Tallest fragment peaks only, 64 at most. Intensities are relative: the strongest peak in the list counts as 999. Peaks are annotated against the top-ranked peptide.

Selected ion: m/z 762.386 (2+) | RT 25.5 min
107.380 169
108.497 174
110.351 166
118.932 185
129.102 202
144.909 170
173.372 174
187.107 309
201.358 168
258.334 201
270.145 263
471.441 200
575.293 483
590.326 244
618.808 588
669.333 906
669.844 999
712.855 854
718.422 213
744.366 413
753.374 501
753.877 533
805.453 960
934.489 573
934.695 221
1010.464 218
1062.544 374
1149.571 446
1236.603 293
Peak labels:
mz,ion
590.326,y5
718.422,y6 +K
805.453,y7 +S
934.489,y8 +E
1062.544,y9 +Q
1149.571,y10 +S
575.293,y10(2+)
1236.603,y11 +S
618.808,y11(2+)
669.333,y12(2+) +T
712.855,y13(2+) +S
187.107,b2 +VS
270.145,b3-H2O
753.374,p-H2O(2+)
753.877,p-NH3(2+)
Proposed sequence: VSTSSQESKTTNVR, probability 99%
Modified residues: none
Calculated mass: 1522.7587 Da
Backbone bonds with an ion: 9 of 13
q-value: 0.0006
Protein: Zinc finger CCCH domain-containing protein 14 (ZC3H14, Q6PJT7)
Organism: Homo sapiens
Precursor neutral mass: 1522.757 Da

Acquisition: Species listed for the study: Homo sapiens and Mus musculus. Protease for the digest: trypsin. Acquisition was done on Q Exactive.